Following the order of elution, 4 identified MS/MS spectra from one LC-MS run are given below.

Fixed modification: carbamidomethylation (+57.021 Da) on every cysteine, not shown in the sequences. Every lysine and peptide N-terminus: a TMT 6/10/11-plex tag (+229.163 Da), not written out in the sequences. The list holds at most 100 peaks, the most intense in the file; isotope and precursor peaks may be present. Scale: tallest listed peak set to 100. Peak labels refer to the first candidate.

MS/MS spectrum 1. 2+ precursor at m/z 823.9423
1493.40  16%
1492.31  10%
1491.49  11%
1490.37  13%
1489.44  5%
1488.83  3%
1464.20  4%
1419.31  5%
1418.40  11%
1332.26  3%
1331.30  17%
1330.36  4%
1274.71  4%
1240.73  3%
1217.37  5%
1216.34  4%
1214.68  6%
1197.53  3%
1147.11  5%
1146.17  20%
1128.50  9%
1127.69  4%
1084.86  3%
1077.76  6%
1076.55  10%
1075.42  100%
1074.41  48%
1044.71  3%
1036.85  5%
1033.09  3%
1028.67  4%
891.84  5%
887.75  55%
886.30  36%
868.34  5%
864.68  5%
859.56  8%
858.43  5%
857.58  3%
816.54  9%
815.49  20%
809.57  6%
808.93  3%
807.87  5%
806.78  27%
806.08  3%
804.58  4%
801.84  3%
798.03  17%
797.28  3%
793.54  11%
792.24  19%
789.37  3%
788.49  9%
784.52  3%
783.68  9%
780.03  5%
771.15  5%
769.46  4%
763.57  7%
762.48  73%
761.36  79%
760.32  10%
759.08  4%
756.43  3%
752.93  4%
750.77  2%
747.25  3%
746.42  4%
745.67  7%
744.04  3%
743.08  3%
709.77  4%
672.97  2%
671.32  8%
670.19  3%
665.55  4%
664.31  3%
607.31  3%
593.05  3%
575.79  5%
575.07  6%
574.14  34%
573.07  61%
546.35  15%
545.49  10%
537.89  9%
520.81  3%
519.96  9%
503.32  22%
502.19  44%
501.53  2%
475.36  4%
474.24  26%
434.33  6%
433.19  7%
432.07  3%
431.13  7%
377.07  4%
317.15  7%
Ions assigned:
mz,ion
317.15,b1
431.13,b3
433.19,y2
474.24,a4
502.19,b4
537.89,y9(2+)
573.07,b5 or y10(2+)
607.31,y4
664.31,y5
670.19,b6
761.36,y6
868.34,b8-H2O
886.30,b8
1074.41,y9
1128.50,y10-NH3
Plausible peptides:
* SGGAAPSEPGSSGK, 99%

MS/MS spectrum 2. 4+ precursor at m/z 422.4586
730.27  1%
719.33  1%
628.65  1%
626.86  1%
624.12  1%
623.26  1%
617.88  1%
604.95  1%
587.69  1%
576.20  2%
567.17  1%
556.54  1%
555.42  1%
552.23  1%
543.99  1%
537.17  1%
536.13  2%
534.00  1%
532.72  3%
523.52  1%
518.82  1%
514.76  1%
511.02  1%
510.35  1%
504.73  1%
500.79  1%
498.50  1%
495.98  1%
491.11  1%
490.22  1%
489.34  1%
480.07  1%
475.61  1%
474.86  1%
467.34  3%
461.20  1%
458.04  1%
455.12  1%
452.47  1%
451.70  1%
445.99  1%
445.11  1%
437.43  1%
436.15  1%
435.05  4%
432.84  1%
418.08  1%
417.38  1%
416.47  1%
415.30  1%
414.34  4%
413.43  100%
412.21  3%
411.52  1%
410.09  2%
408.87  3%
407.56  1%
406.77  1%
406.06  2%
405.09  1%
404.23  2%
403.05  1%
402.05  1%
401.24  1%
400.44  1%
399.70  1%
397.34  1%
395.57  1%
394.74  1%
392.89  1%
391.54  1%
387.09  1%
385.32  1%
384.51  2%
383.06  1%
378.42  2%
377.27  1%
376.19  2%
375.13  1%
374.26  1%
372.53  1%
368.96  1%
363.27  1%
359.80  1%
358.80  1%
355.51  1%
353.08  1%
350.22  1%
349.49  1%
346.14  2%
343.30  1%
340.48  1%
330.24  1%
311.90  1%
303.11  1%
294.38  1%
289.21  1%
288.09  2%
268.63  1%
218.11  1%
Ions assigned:
mz,ion
467.34,b7(2+)
532.72,b8(2+)
576.20,b9(2+)
Plausible peptides:
* SGSHGYDMSTFIR, 90%

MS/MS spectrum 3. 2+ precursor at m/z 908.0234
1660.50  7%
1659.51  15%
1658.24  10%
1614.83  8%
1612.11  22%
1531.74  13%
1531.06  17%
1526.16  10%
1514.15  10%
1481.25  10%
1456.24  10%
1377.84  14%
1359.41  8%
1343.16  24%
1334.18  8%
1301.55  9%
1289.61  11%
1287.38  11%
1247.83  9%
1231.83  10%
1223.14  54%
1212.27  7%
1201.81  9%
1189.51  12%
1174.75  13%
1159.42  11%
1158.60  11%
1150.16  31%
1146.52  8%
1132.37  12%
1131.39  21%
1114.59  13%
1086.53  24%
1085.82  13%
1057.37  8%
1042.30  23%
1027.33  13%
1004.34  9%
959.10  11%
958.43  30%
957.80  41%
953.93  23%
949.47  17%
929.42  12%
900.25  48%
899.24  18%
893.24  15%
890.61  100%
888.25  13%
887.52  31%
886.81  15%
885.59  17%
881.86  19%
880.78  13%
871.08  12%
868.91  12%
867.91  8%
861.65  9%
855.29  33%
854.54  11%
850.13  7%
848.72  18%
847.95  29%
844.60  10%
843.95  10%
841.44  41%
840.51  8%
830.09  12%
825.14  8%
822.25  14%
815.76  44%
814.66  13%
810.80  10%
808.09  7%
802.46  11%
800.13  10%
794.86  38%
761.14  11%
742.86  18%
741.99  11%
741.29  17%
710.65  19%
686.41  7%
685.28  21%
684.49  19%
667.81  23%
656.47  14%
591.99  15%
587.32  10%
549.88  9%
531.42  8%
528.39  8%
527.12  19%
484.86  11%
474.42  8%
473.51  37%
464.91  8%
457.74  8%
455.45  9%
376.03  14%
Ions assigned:
mz,ion
455.45,y2-H2O
473.51,y2
474.42,y2 M+1
528.39,b3
656.47,y4-H2O or a5
684.49,b5
899.24,parent-H2O(2+)
957.80,y7
Plausible peptides:
* ALNGVSSPVSSNPK, 99%

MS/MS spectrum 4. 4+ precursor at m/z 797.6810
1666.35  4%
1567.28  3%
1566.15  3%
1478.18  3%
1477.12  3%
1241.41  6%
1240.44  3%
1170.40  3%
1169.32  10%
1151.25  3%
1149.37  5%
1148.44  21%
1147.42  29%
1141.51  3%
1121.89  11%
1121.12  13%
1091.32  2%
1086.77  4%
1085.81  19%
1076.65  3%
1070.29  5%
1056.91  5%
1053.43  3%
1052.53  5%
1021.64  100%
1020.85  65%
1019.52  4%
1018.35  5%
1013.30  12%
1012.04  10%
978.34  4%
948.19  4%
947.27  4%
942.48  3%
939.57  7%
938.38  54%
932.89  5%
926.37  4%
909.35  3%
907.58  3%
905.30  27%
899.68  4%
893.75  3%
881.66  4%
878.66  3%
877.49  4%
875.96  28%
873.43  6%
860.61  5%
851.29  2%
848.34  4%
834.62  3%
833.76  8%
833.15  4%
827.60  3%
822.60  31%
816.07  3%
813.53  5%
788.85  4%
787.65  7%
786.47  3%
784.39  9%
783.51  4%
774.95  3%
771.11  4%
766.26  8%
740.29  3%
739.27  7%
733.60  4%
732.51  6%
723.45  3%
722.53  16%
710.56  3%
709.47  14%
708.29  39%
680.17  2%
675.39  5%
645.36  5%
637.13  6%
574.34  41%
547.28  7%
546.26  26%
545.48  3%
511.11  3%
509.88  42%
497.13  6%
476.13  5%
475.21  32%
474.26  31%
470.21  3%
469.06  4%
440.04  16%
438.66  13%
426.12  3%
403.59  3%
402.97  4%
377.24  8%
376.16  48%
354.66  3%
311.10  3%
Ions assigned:
mz,ion
376.16,y1
377.24,y1 M+1
438.66,b8(2+)
474.26,b9(2+)
475.21,y2
476.13,y2 M+1
509.88,b10(2+)
546.26,y3
547.28,y3 M+1
574.34,b11(2+)
645.36,y4
708.29,b6
709.47,b6 M+1
722.53,b14(2+)
732.51,y5
822.60,b16(2+)
1012.04,y19-H2O(2+)
1013.30,b21(2+)
1020.85,y19(2+)
1085.81,y20(2+)
1121.12,y21(2+)
1147.42,b11 or y22-H2O(2+)
Plausible peptides:
* APAPAAPAAAEPQAEAPAAAASSEQSVAVK, 90%

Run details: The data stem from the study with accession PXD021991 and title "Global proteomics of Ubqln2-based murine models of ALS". The study's record names Homo sapiens and Mus musculus. The sample: material: hippocampus; tmt channels: Ubqln2 knockout and wild type littermates mixed; method: TMT10-plex SPS-MS3, Orbitrap Fusion; fraction: 11. Cleavage enzyme: trypsin. The data were collected using CID fragmentation. Fragment tolerance: 0.5 m/z.